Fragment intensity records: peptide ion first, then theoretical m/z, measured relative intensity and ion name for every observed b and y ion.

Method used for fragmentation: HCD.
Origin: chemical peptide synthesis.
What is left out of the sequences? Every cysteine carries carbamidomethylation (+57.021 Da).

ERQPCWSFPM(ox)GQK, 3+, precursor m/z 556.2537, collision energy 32
147.1128: 257 "y1"
286.1510: 50 "b2"
288.6441: 216 "y5++"
332.1928: 125 "y3"
362.1783: 59 "y6++"
414.2096: 229 "b3"
479.2282: 57 "y4"
576.2810: 999 "y5"
671.2930: 428 "b5"
723.3494: 288 "y6"
810.3815: 296 "y7"
857.3723: 71 "b6"
944.4043: 189 "b7"
996.4608: 110 "y8"
1091.4728: 43 "b8"

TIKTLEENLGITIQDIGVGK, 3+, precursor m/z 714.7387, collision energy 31
147.1128: 155 "y1"
204.1343: 283 "y2"
215.1390: 339 "b2"
303.2027: 66 "y3"
360.2242: 273 "y4"
415.2425: 51 "y8++"
465.2505: 98 "b8++"
473.3082: 207 "y5"
521.7926: 58 "b9++"
550.3033: 73 "b10++"
588.3351: 227 "y6"
716.3937: 586 "y7"
815.4509: 77 "b7"
829.4778: 404 "y8"
929.4938: 368 "b8"
930.5255: 999 "y9"
1042.5779: 61 "b9"
1043.6095: 225 "y10"
1099.5994: 301 "b10"
1100.6310: 470 "y11"
1212.6835: 70 "b11"

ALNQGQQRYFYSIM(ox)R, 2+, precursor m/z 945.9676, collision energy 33
175.1190: 999 "y1"
185.1284: 240 "b2"
299.1714: 241 "b3"
427.2299: 137 "b4"
484.2514: 71 "b5"
522.2704: 116 "y4"
612.3100: 72 "b6"
685.3338: 114 "y5"
685.3360: 114 "b11++"
728.8521: 71 "b12++"
796.8856: 87 "y12++"
832.4022: 72 "y6"
896.4697: 302 "b8"
1059.5330: 123 "b9"
1206.6014: 216 "b10"
1369.6648: 193 "b11"
1456.6968: 130 "b12"
1569.7809: 148 "b13"

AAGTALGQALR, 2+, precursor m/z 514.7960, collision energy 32
143.0815: 193 "b2"
175.1190: 167 "y1"
200.1030: 107 "b3"
288.2030: 42 "y2"
301.1506: 132 "b4"
329.2057: 22 "y6++"
359.2401: 99 "y3"
364.7243: 16 "y7++"
372.1878: 66 "b5"
415.2481: 13 "y8++"
479.2774: 7 "y10++"
485.2718: 21 "b6"
487.2987: 93 "y4"
542.2933: 6 "b7"
544.3202: 999 "y5"
657.4042: 639 "y6"
728.4413: 450 "y7"
829.4890: 67 "y8"
886.5105: 267 "y9"
957.5476: 12 "y10"

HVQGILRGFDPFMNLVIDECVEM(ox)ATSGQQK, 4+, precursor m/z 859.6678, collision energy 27
147.1128: 102 "y1"
237.1346: 92 "b2"
275.1714: 123 "y2"
460.2514: 225 "y4"
547.2834: 351 "y5"
575.9680: 108 "b15+++"
608.9908: 160 "b16+++"
648.3311: 275 "y6"
684.3646: 244 "b12++"
719.3682: 242 "y7"
749.8848: 121 "b13++"
806.9063: 617 "b14++"
863.4483: 999 "b15++"
866.4036: 272 "y8"
912.9825: 812 "b16++"
969.5245: 250 "b17++"
995.4462: 350 "y9"
1027.0381: 131 "b18++"
1091.5593: 208 "b19++"
1123.6007: 195 "b10"
1171.5747: 150 "b20++"
1254.5453: 183 "y11"
1498.6149: 88 "y13"

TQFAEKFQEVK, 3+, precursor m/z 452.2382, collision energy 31
147.1128: 359 "y1"
230.1135: 480 "b2"
246.1812: 326 "y2"
375.2238: 49 "y3"
377.1819: 37 "b3"
389.7265: 111 "y6++"
454.2478: 103 "y7++"
489.7664: 437 "y8++"
503.2824: 102 "y4"
563.3006: 999 "y9++"
627.3299: 39 "y10++"
650.3508: 278 "y5"
778.4457: 187 "y6"
907.4883: 150 "y7"
978.5255: 84 "y8"